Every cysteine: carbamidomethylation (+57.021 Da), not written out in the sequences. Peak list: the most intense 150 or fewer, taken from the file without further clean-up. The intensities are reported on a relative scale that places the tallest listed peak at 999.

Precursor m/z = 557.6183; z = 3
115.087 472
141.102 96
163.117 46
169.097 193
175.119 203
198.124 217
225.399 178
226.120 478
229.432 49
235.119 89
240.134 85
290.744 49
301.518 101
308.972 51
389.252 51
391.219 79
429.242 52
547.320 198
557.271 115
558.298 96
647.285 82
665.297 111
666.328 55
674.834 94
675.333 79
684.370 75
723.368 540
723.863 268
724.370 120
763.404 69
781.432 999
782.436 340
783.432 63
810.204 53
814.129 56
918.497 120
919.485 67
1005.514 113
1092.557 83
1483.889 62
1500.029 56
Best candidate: PQPAANSSHPHSATLR (prob. 99%)
Precursor error: +2.8 ppm
Explained intensity: 72%
Observed mass: 1669.833 Da
Peaks accounted for:
y7	781.432
y14 2+	723.368
b2	226.120
y7 isotope	782.436
y14 2+ isotope	723.863
a2	198.124
y1	175.119
y5	547.320
internal PA	169.097
y8	918.497
y14 2+ 2nd isotope	724.370
y9	1005.514
internal PA-CO	141.102
y13 2+	674.834
internal HP	235.119
internal PAA	240.134
y10	1092.557
y13 2+ isotope	675.333
y7 2+	391.219
y6	684.370
y7 2nd isotope	783.432
b7	666.328
y3	389.252

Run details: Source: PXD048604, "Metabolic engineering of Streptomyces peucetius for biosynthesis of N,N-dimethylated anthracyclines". The sample is from Streptomyces peucetius subsp. caesius. For digestion, trypsin was used. Tandem mass spectra were obtained on Q Exactive HF by means of HCD fragmentation.